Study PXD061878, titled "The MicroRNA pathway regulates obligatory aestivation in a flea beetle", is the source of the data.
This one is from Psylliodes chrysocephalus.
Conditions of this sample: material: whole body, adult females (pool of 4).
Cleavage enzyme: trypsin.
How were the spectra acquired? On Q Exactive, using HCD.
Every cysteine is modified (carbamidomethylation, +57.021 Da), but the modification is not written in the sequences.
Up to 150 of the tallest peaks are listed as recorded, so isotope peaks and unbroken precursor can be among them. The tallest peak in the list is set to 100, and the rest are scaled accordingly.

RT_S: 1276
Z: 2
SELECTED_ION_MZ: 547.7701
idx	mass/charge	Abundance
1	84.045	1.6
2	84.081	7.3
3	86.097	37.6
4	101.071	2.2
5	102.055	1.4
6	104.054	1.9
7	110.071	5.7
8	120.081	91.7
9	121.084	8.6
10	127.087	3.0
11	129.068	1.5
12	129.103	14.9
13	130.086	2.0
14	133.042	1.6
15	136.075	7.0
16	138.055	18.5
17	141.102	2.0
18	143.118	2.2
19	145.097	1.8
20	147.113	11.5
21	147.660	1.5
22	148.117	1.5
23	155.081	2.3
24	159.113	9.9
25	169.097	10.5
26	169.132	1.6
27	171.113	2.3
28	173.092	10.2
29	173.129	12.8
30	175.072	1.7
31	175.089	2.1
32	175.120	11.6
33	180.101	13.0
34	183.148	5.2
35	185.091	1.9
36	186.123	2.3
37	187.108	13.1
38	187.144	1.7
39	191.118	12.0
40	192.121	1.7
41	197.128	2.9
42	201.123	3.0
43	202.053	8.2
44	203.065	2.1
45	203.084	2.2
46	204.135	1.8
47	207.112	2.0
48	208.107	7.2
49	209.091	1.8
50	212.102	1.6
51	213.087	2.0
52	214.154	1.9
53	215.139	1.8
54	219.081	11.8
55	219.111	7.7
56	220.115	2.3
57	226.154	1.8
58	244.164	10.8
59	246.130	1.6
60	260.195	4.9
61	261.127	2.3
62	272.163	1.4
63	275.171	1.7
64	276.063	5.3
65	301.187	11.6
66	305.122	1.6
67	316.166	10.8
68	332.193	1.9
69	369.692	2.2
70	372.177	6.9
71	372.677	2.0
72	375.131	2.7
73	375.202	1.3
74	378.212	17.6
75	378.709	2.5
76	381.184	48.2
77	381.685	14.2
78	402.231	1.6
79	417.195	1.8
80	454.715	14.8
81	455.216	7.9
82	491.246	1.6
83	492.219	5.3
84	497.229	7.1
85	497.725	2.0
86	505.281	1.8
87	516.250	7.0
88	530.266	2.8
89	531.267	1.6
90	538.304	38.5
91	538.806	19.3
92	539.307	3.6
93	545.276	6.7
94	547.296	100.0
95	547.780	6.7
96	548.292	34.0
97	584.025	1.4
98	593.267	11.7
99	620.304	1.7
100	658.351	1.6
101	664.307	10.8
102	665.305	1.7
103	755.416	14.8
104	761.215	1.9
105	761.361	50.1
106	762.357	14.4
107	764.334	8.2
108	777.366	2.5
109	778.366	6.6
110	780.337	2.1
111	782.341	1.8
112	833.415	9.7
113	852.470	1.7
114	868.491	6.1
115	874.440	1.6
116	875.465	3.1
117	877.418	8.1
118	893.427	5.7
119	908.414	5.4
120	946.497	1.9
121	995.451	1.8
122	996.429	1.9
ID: VSFPATGCQK
How sure: very high
Mods: only the fixed ones
Molecular formula: C47H75N13O15S
Monoisotopic mass: 1093.5226 Da
Bond coverage: 8 of 9
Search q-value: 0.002
From protein: 40S ribosomal protein S6 (PSYICH_LOCUS12529, A0A9P0GI41)
Protein's organism: Psylliodes chrysocephalus
Peptide ends: one end was not made by the enzyme
Ions assigned:
- y1+, 147.113
- y2+, 275.171
- y4+, 492.219
- y5+, 593.267
- y6+, 664.307
- y7+, 761.361
- y7++, 381.184
- y8+, 908.414
- y8++, 454.715
- y9+, 995.451
- b2+, 187.108
- y1-H2O+, 129.103
- y1-NH3+, 130.086
- y7-H2O++, 372.177
- b2-H2O+, 169.097
- b3-H2O+, 316.166
- a2+, 159.113
- imm(Q-NH3), 84.045
- imm(K-NH3), 84.081
- imm(Q), 101.071
- imm(F), 120.081
- imm(C(cam)), 133.042
- imm(F) M+1, 121.084
- y1+ M+1, 148.117
- y7-H2O++ M+1, 372.677
- y7++ M+1, 381.685
- y8++ M+1, 455.216
- y6+ M+1, 665.305